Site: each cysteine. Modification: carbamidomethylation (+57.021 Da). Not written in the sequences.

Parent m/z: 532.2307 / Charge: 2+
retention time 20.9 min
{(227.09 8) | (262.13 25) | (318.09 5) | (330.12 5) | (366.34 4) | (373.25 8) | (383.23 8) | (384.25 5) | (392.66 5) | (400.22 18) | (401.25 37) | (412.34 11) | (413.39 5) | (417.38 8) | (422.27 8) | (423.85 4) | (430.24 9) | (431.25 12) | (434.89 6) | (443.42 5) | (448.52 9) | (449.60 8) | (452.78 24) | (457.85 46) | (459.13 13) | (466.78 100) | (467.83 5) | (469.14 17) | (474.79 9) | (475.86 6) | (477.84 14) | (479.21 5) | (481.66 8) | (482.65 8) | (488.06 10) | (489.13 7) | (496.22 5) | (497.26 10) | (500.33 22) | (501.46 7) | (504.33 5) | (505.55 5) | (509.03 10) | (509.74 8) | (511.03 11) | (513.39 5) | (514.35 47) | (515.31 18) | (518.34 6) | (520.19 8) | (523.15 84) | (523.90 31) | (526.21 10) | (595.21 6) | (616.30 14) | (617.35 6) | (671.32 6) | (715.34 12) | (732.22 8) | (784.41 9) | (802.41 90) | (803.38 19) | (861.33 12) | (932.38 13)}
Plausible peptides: {"TCSVM(+15.99)HEAL": "99%"}
Modifications: oxidation on M5 | Precursor mass error: -0.5 ppm | Intensity explained: 44% | Bonds covered: 8 of 8 | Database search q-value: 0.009 | Order not fixed by the main ion series: none
Identified fragments: 262.13: b2 | 430.24: b4-H2O | 466.78: b8^2 | 469.14: y4 | 481.66: y8^2 | 523.15: p-H2O^2 | 595.21: b5 | 616.30: y5 | 617.35: y5 13C | 715.34: y6 | 732.22: b6 | 784.41: y7-H2O | 802.41: y7 | 803.38: y7 13C | 861.33: b7 | 932.38: b8

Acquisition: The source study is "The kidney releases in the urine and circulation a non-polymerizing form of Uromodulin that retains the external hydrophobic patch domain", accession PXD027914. The sample was taken from Homo sapiens. The sample: method: Orbitrap Fusion Lumos, chymotrypsin digest, CID. Proteins were subjected to digestion with chymotrypsin. Precursor fragmentation: CID. Expect fragment mass errors of up to 0.5 m/z.